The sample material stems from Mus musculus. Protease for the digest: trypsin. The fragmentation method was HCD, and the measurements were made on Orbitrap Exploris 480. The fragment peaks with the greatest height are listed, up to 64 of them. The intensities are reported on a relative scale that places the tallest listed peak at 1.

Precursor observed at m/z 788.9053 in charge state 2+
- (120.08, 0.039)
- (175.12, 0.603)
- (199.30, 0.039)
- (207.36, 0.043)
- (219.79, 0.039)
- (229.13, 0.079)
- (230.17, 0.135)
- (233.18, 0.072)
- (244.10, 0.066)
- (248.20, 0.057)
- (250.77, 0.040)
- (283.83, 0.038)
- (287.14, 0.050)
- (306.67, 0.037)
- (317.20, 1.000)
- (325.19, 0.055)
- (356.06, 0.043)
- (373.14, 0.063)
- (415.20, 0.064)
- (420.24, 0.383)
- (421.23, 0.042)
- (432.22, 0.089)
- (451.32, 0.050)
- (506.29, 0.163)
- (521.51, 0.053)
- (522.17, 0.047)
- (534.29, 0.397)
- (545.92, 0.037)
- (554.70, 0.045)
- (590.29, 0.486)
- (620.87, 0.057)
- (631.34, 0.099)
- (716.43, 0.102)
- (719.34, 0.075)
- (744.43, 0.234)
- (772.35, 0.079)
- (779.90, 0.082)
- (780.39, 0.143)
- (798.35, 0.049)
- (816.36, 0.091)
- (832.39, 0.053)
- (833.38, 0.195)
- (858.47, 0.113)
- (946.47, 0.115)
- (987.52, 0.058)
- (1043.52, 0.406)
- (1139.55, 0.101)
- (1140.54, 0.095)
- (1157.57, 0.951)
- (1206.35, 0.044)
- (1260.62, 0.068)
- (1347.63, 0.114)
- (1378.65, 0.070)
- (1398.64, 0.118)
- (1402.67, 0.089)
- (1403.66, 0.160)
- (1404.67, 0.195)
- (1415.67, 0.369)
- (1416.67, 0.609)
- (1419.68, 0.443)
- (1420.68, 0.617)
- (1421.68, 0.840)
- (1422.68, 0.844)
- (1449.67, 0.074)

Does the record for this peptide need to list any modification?
Yes, list a TMTpro tag on the N-terminus.

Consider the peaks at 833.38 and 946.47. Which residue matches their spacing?
The gap is 113.09, which matches leucine or isoleucine (L/I), residue mass 113.08.

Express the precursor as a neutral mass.
Multiplying (m/z − 1.00728) by 2 gives a neutral mass of 1575.796 Da.

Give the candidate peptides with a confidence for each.
(+304.21)-DNPLNEGTDAAR
Confidence in the match: 0.99

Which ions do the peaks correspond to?
317.20 = y3+, 1157.57 = y11+, 175.12 = y1+, 590.29 = y6+, 1043.52 = y10+, 534.29 = b2+, 420.24 = b1+, 744.43 = b4+, 833.38 = y8+, 506.29 = a2+, 780.39 = p-NH3++, 946.47 = y9+, 858.47 = b5+, 716.43 = a4+, 1139.55 = y11-H2O+, 631.34 = b3+, 1140.54 = y11-NH3+, 816.36 = y8-NH3+, 432.22 = y4+, 779.90 = p-H2O++, 229.13 = y2-NH3+, 719.34 = y7+, 1260.62 = b9+, 244.10 = int(NE), 415.20 = y4-NH3+, 987.52 = b6+, 325.19 = int(NPL), 287.14 = y6-NH3++

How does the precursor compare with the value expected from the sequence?
The calculated m/z is 788.8980, so the error is +9.3 ppm.

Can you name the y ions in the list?
y1, y3, y4, y6, y7, y8, y9, y10 and y11.

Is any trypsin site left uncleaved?
No site was missed.

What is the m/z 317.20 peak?
Identity of m/z 317.20: y3+ - the last 3 residues (AAR), charge 1+.